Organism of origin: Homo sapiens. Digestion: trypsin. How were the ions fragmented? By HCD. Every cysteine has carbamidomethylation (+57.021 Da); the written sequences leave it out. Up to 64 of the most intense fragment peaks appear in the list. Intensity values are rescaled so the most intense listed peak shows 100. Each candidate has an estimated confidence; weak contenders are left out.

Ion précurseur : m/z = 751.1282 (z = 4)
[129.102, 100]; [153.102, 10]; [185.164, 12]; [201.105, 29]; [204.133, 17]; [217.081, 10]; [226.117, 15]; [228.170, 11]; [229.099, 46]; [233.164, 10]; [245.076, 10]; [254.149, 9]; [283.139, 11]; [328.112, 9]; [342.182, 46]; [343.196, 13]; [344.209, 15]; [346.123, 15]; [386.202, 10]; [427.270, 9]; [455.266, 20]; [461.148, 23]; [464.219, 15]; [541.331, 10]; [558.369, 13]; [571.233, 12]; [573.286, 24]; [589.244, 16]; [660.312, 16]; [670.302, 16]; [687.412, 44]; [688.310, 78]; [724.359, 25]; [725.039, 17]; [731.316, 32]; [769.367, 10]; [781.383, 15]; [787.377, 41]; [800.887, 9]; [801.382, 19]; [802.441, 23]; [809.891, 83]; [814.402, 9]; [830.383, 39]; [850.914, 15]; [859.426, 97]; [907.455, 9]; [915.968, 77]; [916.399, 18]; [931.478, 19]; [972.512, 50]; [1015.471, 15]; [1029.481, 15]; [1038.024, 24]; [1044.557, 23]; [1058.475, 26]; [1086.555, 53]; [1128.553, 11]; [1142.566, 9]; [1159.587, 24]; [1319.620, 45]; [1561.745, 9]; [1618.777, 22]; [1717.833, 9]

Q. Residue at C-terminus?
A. Lysine (K)

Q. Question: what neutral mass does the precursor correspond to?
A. Applying (m/z − 1.00728) × 4 yields 3000.484 Da.

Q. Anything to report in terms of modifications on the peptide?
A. Modified: yes (carbamylation on the N-terminus).

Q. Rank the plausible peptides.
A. (carb)-VKDTEDVPMILVGNKCDLEDERVVGK - 0.99

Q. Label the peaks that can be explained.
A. 129.102 = y1-H2O | 201.105 = internal PM-CO | 204.133 = y2 | 217.081 = internal DT | 229.099 = internal PM | 245.076 = internal ED | 254.149 = b2-NH3 | 328.112 = internal DTE-H2O | 342.182 = internal PMI | 344.209 = y6^2 | 346.123 = internal DTE | 386.202 = b3 | 455.266 = internal PMIL | 461.148 = internal DTED | 464.219 = b8^2 | 558.369 = y5 | 573.286 = y15^3 | 660.312 = y11^2 | 687.412 = y6 | 724.359 = y12^2 | 731.316 = b6 | 781.383 = y13^2 | 800.887 = y14-H2O^2 | 801.382 = y14-NH3^2 | 802.441 = y7 | 809.891 = y14^2 | 830.383 = b7 | 850.914 = y15-NH3^2 | 859.426 = y15^2 | 907.455 = y16-NH3^2 | 915.968 = y16^2 | 931.478 = y8 | 972.512 = y17^2 | 1038.024 = y18^2 | 1044.557 = y9 | 1058.475 = b9 | 1086.555 = y19^2 | 1142.566 = y10-NH3 | 1159.587 = y10 | 1319.620 = y11 | 1561.745 = y13 | 1618.777 = y14 | 1717.833 = y15

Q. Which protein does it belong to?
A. Ras-related protein Rap-1A (RAP1A, P62834), residues 103 to 128.